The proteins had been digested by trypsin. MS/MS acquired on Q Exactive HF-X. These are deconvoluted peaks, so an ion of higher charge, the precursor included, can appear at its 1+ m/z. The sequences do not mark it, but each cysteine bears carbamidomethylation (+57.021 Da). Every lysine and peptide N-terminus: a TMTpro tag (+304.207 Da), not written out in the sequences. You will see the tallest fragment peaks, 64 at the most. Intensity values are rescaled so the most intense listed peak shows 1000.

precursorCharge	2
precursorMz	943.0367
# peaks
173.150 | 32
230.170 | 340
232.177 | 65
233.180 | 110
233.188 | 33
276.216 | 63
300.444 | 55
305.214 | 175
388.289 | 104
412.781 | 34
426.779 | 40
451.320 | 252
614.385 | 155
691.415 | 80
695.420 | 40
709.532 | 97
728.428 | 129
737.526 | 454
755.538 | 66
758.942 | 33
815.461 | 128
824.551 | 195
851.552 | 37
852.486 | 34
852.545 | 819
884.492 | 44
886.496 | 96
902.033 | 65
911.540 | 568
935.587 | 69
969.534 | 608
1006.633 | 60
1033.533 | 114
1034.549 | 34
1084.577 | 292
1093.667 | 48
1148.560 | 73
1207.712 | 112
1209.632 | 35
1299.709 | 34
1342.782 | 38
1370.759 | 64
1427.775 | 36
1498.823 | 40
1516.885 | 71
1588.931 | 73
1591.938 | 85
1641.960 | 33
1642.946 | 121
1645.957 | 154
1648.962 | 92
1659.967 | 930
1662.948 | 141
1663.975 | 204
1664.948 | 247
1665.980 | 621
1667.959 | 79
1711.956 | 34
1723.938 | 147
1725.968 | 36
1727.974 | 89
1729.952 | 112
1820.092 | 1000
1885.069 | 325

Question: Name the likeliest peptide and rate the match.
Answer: KDM[+15.9949]ASNYK, almost certain

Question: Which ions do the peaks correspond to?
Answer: 852.545: b2, 969.534: y6-64, 1885.069: parent, 451.320: y1, 824.551: a2, 305.214: cleaved tag, 614.385: y2, 728.428: y3, 815.461: y4, 1033.533: y6, 886.496: y5, 1148.560: y7, 935.587: b3-64, 1370.759: b7-64